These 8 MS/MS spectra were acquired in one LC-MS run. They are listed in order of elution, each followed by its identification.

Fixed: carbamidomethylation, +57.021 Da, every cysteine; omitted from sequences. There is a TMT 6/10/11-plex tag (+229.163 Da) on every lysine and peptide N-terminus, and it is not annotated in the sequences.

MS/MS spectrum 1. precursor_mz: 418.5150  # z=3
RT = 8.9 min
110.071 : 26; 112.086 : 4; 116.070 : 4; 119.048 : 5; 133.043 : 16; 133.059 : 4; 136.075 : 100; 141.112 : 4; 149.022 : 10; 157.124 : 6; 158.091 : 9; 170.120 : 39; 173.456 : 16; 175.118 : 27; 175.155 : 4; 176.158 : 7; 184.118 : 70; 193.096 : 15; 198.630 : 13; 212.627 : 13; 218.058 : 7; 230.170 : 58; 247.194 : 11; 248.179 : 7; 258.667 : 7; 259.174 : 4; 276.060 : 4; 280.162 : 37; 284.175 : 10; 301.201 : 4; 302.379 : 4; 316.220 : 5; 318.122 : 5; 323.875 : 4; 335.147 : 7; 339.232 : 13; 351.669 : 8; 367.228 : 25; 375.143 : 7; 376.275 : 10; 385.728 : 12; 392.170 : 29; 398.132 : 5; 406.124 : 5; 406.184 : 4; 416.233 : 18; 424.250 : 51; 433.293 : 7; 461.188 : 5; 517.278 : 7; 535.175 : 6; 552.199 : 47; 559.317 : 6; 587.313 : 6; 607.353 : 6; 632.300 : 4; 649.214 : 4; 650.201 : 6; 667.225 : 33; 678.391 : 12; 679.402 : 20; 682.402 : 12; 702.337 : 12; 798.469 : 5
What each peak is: 175.118 (y1 +R); 335.147 (y2 +C); 392.170 (y3 +G); 552.199 (y4 +C); 667.225 (y5 +D); 367.228 (b1 +H); 184.118 (b1++); 424.250 (b2 +G); 212.627 (b2++); 587.313 (b3 +Y); 702.337 (b4 +D); 351.669 (b4++); 158.091 (y1-NH3); 318.122 (y2-NH3); 375.143 (y3-NH3); 535.175 (y4-NH3); 649.214 (y5-H2O); 650.201 (y5-NH3); 339.232 (a1); 559.317 (a3); 218.058 (int CG); 110.071 (imm(H)); 112.086 (imm(R-NH3)); 133.043 (imm(C(cam))); 136.075 (imm(Y)); 230.170 (whole tag)
Peptide: HGYDCGCR
Certainty: 0.99
Modified residues: only the fixed ones; Theoretical neutral mass: 1252.5280 Da; Measured neutral mass: 1252.523 Da

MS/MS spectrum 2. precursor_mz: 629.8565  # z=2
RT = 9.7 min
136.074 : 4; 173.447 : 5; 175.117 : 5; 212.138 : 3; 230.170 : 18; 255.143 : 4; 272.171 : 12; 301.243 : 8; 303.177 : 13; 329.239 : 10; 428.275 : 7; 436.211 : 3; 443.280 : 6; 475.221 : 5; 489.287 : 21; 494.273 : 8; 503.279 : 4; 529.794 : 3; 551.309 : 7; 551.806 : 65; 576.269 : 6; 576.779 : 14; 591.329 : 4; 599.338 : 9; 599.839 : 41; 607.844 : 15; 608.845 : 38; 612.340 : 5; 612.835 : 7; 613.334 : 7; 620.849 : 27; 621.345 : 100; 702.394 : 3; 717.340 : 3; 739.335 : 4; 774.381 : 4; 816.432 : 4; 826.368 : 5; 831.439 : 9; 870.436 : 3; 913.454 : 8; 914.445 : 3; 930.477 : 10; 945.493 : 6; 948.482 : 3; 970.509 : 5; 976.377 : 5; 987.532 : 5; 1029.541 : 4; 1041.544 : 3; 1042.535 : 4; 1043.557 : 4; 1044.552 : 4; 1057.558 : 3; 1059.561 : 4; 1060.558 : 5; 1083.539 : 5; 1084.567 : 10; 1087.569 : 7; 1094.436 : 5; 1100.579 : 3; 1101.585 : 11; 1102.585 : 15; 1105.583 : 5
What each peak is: 175.117 (y1 +R); 272.171 (y2 +P); 428.275 (y3 +R); 816.432 (y7); 930.477 (y8 +N); 329.239 (b1 +V); 443.280 (b2 +N); 702.394 (b5 +GTT); 831.439 (b6 +E); 987.532 (b7 +R); 494.273 (b7++); 255.143 (y2-NH3); 913.454 (y8-NH3); 970.509 (b7-NH3); 301.243 (a1); 620.849 (prec-H2O++); 621.345 (prec-NH3++); 230.170 (whole tag)
Peptide: VNGTTERPR
Certainty: 0.99
Modified residues: only the fixed ones; Theoretical neutral mass: 1257.6992 Da; Measured neutral mass: 1257.698 Da

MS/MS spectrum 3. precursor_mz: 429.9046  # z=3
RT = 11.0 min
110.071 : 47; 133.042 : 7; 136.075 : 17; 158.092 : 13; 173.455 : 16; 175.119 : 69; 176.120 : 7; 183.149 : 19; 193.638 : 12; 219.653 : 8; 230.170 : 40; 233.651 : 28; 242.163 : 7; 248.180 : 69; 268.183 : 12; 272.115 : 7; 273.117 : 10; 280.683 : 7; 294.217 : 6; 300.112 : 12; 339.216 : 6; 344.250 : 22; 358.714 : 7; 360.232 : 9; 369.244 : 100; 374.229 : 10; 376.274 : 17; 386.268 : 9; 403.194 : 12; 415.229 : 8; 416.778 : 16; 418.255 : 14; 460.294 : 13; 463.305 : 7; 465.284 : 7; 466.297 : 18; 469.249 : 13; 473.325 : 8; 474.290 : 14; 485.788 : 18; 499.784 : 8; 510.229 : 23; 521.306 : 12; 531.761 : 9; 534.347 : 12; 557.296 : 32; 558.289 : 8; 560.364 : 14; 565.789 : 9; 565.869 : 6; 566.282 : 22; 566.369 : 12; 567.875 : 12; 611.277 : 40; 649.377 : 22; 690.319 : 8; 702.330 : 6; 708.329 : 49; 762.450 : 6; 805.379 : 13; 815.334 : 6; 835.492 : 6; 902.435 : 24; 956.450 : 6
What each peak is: 175.119 (y1 +R); 510.229 (y4 +GYD); 611.277 (y5 +T); 708.329 (y6 +P); 805.379 (y7 +P); 403.194 (y7++); 902.435 (y8 +P); 386.268 (b1 +R); 193.638 (b1++); 242.163 (b2++ +P); 339.216 (b4++ +PP); 835.492 (b6 +TG); 418.255 (b6++); 499.784 (b7++ +Y); 557.296 (b8++ +D); 158.092 (y1-NH3); 273.117 (y2-NH3); 690.319 (y6-H2O); 466.297 (b2-NH3); 233.651 (b2-NH3++); 136.075 (imm(Y)); 230.170 (whole tag); 176.120 (y1 M+1)
Peptide: RPPPTGYDR
Certainty: 0.99
Modified residues: only the fixed ones; Theoretical neutral mass: 1286.6934 Da; Measured neutral mass: 1286.692 Da

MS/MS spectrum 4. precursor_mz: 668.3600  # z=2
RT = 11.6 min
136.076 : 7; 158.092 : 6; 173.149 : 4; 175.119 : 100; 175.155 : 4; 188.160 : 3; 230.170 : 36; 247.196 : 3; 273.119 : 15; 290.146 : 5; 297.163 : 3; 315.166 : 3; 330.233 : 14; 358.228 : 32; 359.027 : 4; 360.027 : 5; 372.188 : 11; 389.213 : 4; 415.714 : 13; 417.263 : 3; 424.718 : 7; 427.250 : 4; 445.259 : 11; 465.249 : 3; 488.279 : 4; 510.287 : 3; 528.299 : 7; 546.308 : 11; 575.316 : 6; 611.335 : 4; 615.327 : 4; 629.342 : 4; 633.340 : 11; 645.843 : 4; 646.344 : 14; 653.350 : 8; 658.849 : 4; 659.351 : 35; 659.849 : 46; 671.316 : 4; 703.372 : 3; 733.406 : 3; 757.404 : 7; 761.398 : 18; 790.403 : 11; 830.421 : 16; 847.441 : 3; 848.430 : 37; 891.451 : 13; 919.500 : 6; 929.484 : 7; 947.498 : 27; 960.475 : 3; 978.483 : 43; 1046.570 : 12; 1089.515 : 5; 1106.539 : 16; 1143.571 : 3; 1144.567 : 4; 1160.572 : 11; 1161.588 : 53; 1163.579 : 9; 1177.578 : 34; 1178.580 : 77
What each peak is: 175.119 (y1 +R); 290.146 (y2 +D); 389.213 (y3 +V); 488.279 (y4 +V); 575.316 (y5 +S); 703.372 (y6 +Q); 790.403 (y7 +S); 891.451 (y8 +T); 978.483 (y9 +S); 358.228 (b1 +Q); 445.259 (b2 +S); 546.308 (b3 +T); 633.340 (b4 +S); 761.398 (b5 +Q); 848.430 (b6 +S); 947.498 (b7 +V); 1046.570 (b8 +V); 1161.588 (b9 +D); 158.092 (y1-NH3); 273.119 (y2-NH3); 372.188 (y3-NH3); 960.475 (y9-H2O); 427.250 (b2-H2O); 528.299 (b3-H2O); 615.327 (b4-H2O); 830.421 (b6-H2O); 929.484 (b7-H2O); 1144.567 (b9-NH3); 330.233 (a1); 417.263 (a2); 733.406 (a5); 919.500 (a7); 659.351 (prec-H2O++); 659.849 (prec-NH3++); 315.166 (int QSV); 230.170 (whole tag)
Peptide: QSTSQSVVDR
Certainty: 0.90
Modified residues: only the fixed ones; Theoretical neutral mass: 1334.6993 Da; Measured neutral mass: 1334.705 Da

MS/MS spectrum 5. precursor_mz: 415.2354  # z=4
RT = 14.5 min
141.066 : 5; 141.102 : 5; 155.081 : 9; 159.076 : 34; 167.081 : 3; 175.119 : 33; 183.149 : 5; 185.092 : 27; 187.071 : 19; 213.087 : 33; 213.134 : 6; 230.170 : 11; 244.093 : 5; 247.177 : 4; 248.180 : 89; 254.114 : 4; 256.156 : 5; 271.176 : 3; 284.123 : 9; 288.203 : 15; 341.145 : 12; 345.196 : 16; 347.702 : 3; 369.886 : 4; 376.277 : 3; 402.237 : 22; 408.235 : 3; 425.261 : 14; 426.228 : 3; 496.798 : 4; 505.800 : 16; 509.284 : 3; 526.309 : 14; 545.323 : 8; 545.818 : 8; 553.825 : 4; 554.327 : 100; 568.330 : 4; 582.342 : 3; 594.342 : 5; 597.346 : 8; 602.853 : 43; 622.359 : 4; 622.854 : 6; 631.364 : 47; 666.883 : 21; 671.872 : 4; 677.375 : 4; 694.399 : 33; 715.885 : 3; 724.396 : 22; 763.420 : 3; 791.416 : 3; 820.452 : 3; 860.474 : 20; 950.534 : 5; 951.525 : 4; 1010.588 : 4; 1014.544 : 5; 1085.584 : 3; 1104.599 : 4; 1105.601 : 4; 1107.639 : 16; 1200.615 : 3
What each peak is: 175.119 (y1 +R); 288.203 (y2 +L); 425.261 (y3 +H); 213.134 (y3++); 526.309 (y4 +T); 597.346 (y5 +A); 694.399 (y6 +P); 347.702 (y6++); 271.176 (y2-NH3); 408.235 (y3-NH3); 509.284 (y4-NH3); 677.375 (y6-NH3); 763.420 (y7-H2O); 860.474 (y8-H2O); 1014.544 (y10-H2O); 1085.584 (y11-H2O); 1200.615 (y12-H2O); 244.093 (int DAG); 284.123 (int PDA); 341.145 (int PDAG); 230.170 (whole tag)
Peptide: LPDAGPPSPATHLR
Certainty: 0.90
Modified residues: only the fixed ones; Theoretical neutral mass: 1656.9150 Da; Measured neutral mass: 1656.912 Da

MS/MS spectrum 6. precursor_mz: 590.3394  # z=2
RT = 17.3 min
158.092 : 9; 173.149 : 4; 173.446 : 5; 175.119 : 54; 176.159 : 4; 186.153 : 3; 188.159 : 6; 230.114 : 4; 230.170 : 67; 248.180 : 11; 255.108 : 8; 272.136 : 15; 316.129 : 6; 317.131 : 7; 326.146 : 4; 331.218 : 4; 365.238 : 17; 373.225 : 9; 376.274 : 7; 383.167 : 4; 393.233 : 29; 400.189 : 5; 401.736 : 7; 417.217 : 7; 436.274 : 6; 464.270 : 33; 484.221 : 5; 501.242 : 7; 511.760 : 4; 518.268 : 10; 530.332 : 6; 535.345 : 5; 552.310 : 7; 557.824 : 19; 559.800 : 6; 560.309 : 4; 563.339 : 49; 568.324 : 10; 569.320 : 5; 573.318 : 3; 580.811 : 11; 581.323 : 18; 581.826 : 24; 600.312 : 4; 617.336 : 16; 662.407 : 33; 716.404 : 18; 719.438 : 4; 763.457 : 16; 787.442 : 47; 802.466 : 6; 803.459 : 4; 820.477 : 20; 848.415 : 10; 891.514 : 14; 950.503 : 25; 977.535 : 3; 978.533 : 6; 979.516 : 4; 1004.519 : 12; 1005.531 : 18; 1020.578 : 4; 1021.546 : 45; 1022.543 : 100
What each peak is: 175.119 (y1 +R); 417.217 (y4 +GAN); 518.268 (y5 +T); 617.336 (y6 +V); 716.404 (y7 +V); 787.442 (y8 +A); 393.233 (b1 +Y); 464.270 (b2 +A); 563.339 (b3 +V); 662.407 (b4 +V); 763.457 (b5 +T); 820.477 (b6 +G); 891.514 (b7 +A); 158.092 (y1-NH3); 272.136 (y2-NH3); 400.189 (y4-NH3); 501.242 (y5-NH3); 600.312 (y6-NH3); 802.466 (b6-H2O); 365.238 (a1); 436.274 (a2); 535.345 (a3); 581.826 (prec-NH3++); 230.114 (int TGA); 230.170 (whole tag)
Peptide: YAVVTGANR
Certainty: 0.99
Modified residues: only the fixed ones; Theoretical neutral mass: 1178.6611 Da; Measured neutral mass: 1178.664 Da

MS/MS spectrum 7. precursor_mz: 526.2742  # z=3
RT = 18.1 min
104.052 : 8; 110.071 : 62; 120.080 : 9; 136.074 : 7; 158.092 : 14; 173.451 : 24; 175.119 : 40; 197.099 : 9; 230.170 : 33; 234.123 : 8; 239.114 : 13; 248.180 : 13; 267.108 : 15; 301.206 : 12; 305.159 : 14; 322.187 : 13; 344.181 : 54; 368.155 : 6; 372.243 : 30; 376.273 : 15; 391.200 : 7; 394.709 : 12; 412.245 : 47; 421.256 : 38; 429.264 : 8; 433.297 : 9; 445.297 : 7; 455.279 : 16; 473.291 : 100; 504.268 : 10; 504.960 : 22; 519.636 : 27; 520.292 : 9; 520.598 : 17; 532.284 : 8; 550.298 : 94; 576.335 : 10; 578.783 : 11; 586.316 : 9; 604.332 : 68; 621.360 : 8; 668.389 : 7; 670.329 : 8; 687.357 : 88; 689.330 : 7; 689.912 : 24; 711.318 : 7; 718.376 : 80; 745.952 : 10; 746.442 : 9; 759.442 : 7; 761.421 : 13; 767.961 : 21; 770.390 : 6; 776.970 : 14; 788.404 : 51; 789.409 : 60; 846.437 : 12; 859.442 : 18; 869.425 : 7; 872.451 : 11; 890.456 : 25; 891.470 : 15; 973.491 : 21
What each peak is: 175.119 (y1 +R); 322.187 (y2 +F); 421.256 (y3 +V); 550.298 (y4 +E); 687.357 (y5 +H); 344.181 (y5++); 788.404 (y6 +T); 394.709 (y6++); 859.442 (y7 +A); 973.491 (y8 +N); 301.206 (b1 +A); 372.243 (b2 +A); 473.291 (b3 +T); 604.332 (b4 +M); 718.376 (b5 +N); 789.409 (b6 +A); 890.456 (b7 +T); 578.783 (b9++ +HE); 158.092 (y1-NH3); 305.159 (y2-NH3); 532.284 (y4-H2O); 670.329 (y5-NH3); 770.390 (y6-H2O); 455.279 (b3-H2O); 586.316 (b4-H2O); 872.451 (b7-H2O); 445.297 (a3); 576.335 (a4); 761.421 (a6); 520.598 (prec-NH3+++); 239.114 (int TH); 267.108 (int HE); 368.155 (int THE); 104.052 (imm(M)); 110.071 (imm(H)); 120.080 (imm(F)); 230.170 (whole tag)
Peptide: AATMNATHEVFR
Certainty: 0.99
Modified residues: only the fixed ones; Theoretical neutral mass: 1575.8031 Da; Measured neutral mass: 1575.801 Da

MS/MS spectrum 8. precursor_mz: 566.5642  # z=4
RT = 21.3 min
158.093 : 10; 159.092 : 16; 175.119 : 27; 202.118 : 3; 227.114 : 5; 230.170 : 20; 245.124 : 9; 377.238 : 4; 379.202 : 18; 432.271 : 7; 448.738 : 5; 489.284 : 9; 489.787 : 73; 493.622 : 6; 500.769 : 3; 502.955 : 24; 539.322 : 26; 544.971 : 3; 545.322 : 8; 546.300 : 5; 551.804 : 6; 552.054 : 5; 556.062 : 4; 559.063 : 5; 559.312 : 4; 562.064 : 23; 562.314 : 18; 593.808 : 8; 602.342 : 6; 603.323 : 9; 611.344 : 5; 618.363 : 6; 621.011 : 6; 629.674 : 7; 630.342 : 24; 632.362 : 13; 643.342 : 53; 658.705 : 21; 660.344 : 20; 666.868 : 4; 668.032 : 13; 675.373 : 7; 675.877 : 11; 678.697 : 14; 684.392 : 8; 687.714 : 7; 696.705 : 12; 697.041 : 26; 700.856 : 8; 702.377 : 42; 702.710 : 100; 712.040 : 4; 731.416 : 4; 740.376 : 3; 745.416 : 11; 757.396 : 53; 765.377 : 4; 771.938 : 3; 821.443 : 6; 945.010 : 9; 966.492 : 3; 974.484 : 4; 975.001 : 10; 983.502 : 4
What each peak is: 175.119 (y1 +R); 546.300 (y6); 603.323 (y7 +G); 660.344 (y8 +G); 757.396 (y9 +P); 379.202 (y9++); 500.769 (y11++ +SR); 593.808 (y12++ +W); 643.342 (y13++ +V); 700.856 (y14++ +D); 765.377 (y15++ +E); 629.674 (y16+++ +K); 377.238 (b1 +F); 432.271 (b3++ +KE); 489.787 (b4++ +D); 539.322 (b5++ +V); 632.362 (b6++ +W); 675.877 (b7++ +S); 502.955 (b8+++ +R); 945.010 (b14++); 630.342 (b14+++); 668.032 (b15+++ +I); 697.041 (b16+++ +S); 158.093 (y1-NH3); 245.124 (y2-NH3); 740.376 (y9-NH3); 448.738 (y10-NH3++); 983.502 (y11-NH3); 666.868 (b7-H2O++); 745.416 (b8-NH3++); 562.064 (prec-H2O++++); 562.314 (prec-NH3++++); 159.092 (imm(W)); 230.170 (whole tag)
Peptide: FKEDVWSRPGGGGGISR
Certainty: 0.99
Modified residues: only the fixed ones; Theoretical neutral mass: 2262.2275 Da; Measured neutral mass: 2262.228 Da

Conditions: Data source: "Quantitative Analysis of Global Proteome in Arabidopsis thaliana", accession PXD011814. Derived from Arabidopsis thaliana. Protease used: trypsin. Measured on Q Exactive (HCD).